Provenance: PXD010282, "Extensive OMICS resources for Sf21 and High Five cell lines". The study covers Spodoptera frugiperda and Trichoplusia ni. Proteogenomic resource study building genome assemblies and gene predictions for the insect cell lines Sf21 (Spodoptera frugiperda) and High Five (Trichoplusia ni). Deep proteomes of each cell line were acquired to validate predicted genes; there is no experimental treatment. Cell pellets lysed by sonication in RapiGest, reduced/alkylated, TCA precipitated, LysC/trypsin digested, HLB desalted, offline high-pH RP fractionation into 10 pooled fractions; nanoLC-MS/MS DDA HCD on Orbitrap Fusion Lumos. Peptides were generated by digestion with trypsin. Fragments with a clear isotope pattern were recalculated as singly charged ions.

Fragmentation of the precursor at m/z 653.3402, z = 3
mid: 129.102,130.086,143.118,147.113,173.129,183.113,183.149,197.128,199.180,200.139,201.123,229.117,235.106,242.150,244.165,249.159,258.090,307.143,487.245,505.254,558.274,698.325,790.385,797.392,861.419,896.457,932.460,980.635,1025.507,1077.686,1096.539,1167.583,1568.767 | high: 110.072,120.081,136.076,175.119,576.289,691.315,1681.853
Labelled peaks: 120.081 [imm. F], 136.076 [imm. Y], 175.119 [y1], 249.159 [a2], 1568.767 [y13], 1681.853 [y14]
Peptide call: YLLTVRPFLSDDEYAR
Probability correct: 0.55
Other contenders: LSEIDC(+57.02)FAANLAFVLFK, probability 0.10
Precursor neutral mass: 1956.999 Da